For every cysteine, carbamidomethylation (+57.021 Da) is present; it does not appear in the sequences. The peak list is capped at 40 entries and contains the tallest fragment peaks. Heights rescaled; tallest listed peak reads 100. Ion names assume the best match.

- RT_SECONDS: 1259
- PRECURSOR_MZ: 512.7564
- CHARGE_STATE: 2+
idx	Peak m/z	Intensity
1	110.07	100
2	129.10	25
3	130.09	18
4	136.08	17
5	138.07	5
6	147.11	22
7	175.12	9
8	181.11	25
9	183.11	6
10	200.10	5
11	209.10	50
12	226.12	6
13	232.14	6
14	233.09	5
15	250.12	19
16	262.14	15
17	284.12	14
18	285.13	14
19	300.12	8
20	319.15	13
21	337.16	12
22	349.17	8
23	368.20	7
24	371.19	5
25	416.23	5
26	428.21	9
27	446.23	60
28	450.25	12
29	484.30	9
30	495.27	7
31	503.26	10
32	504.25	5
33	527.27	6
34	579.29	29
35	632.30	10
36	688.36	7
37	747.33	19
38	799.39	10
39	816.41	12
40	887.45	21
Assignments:
Imm-H 110.07
y(1)-H2O 129.10
y(1)-NH3 130.09
y(1) 147.11
a(2) 181.11
AQ internal 200.10
b(2) 209.10
y(2) 262.14
PSD internal 300.12
b(3)-H2O 319.15
b(3) 337.16
y(3) 349.17
QLE internal 371.19
y(4)-H2O 428.21
y(4) 446.23
b(4) 450.25
b(5) 579.29
y(6) 688.36
y(7)-NH3 799.39
y(7) 816.41
y(8) 887.45
Assignment: HAQLEPSDK [99%]
Mass error: -0.3 ppm; Intensity explained: 72%; Bond coverage: 8 of 8; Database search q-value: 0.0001; Observed mass: 1023.498 Da; Order taken from the database: none
Looks chimeric with: NYDESGSPR (2+), giving y(1) 175.12, y(4) 416.23, y(5) 503.26, y(6) 632.30, y(7) 747.33

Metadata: Sample from Bombyx mori. Sample conditions: material: whole animal; time: egg, freshly laid (white); stage: egg. Protein cleavage by trypsin. For these measurements the instrument was Orbitrap Exploris 480 and fragmentation was done by HCD.